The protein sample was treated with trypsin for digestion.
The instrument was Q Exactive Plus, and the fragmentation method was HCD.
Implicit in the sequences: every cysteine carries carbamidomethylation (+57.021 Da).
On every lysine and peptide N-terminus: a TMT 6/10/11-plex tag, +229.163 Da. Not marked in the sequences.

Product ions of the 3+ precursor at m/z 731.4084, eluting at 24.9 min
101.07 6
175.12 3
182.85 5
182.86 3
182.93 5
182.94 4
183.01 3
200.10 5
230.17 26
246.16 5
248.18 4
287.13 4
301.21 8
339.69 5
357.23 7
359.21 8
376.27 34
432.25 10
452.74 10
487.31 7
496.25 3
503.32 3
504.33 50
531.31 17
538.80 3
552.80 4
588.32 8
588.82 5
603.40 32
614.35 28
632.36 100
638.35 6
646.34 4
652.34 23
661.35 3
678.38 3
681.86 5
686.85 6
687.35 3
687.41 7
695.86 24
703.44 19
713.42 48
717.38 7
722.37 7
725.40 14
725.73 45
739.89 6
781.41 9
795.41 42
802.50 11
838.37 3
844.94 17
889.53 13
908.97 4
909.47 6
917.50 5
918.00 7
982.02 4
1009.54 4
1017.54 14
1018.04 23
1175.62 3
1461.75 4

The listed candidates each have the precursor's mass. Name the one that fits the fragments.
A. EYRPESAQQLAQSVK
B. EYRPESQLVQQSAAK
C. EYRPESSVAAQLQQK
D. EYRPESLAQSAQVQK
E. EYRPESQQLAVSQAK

Option D: EYRPESLAQSAQVQK.

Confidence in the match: firm
Fragment annotation:
mz,ion
376.27,y1
504.33,y2
603.40,y3
802.50,y5
889.53,y6
917.50,y14^2+
359.21,b1
339.69,b3^2+
452.74,b5^2+
496.25,b6^2+
552.80,b7^2+
1175.62,b8
652.34,b9^2+
695.86,b10^2+
1461.75,b11
795.41,b12^2+
844.94,b13^2+
908.97,b14^2+
487.31,y2-NH3
661.35,b3-NH3
686.85,b10-H2O^2+
687.35,b10-NH3^2+
722.37,b11-H2O^2+
725.40,parent-H2O^3+
725.73,parent-NH3^3+
200.10,int. AQ
287.13,int. AQS
101.07,Q immonium
230.17,whole tag
909.47,b14^2+ isotope
918.00,y14^2+ isotope